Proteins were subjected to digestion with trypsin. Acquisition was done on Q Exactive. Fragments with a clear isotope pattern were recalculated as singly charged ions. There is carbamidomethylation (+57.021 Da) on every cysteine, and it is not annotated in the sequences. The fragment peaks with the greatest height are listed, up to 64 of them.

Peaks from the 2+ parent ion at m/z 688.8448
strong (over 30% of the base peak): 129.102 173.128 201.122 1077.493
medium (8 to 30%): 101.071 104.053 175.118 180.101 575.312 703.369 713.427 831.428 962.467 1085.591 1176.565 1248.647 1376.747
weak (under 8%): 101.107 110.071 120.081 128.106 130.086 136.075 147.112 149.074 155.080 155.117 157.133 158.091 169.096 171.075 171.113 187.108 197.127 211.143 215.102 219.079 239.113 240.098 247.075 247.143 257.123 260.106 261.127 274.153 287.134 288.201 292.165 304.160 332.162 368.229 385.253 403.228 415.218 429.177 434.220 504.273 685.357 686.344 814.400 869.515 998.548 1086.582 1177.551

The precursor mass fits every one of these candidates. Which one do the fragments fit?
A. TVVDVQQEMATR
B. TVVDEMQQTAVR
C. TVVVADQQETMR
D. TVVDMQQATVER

Choice D, TVVDMQQATVER. Count the b and y ions that match: 6 for A, 6 for B, 4 for C and 12 for D.

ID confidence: near certain
Fragment ions: imm(Q) = 101.071, imm(M) = 104.053, y1-NH3 = 158.091, a2 = 173.128, y1 = 175.118, internal VD-CO = 187.108, b2 = 201.122, internal VD = 215.102, internal DM-CO = 219.079, internal DM = 247.075, internal QQ = 257.123, internal MQ = 260.106, y2-NH3 = 287.134, y2 = 304.160, y3 = 403.228, b4 = 415.218, y4 = 504.273, y5 = 575.312, y6-H2O = 685.357, y6-NH3 = 686.344, y6 = 703.369, y7-NH3 = 814.400, y7 = 831.428, y8 = 962.467, y9 = 1077.493, y10 = 1176.565